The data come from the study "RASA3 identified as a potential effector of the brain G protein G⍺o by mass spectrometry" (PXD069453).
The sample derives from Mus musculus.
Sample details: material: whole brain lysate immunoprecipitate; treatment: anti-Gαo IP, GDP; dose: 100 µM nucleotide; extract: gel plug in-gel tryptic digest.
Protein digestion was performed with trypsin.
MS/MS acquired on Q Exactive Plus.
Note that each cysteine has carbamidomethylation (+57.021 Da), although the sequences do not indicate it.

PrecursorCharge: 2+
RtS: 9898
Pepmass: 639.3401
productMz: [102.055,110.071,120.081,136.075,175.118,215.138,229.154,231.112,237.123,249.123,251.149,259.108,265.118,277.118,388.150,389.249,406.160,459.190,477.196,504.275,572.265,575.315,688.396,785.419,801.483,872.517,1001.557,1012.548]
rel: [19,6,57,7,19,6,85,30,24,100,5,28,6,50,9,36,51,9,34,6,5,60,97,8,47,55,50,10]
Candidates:
#1 (ac)-SFEALLADLTR | leaning, 75%
#2 another sequence or form | doubtful, 25%
Precursor neutral mass: 1276.666 Da
Peak annotations: 249.123 = a2+, 688.396 = y6+, 575.315 = y5+, 120.081 = imm F, 872.517 = y8+, 406.160 = b3+, 277.118 = b2+, 1001.557 = y9+, 801.483 = y7+, 389.249 = y3+, 477.196 = b4+, 259.108 = b2-H2O+, 102.055 = a1+, 175.118 = y1+, 388.150 = b3-H2O+, 459.190 = b4-H2O+, 504.275 = y4+, 215.138 = internal LT, 572.265 = b5-H2O+